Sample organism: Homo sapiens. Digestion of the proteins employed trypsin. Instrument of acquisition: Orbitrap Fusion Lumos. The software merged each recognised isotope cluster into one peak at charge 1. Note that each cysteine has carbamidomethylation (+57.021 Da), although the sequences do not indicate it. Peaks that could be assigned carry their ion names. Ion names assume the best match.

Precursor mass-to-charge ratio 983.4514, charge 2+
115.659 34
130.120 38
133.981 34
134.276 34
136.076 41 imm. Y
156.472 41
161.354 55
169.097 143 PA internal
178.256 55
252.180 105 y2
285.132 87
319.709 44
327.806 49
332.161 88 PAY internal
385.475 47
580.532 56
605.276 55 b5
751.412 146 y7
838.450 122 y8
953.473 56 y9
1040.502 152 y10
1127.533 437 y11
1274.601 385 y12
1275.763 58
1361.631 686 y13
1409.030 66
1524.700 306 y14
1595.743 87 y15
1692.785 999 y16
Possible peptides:
1) WSPAYSFSSDSPLDSSPK[Label:13C(6)15N(2)] (confidence 99%)
Modified residues: a heavy SILAC label on K18 | Chemical formula: C82[13C]6H124N18[15N]2O31 | Calculated monoisotopic mass: 1964.8883 Da | Error: -0.0 ppm | Bond coverage: 11 of 17 | Protein match: Diacylglycerol lipase-beta (DAGLB, Q8NCG7) | Residues whose order the peaks leave open: W1-S2, P12-S16, P17-K18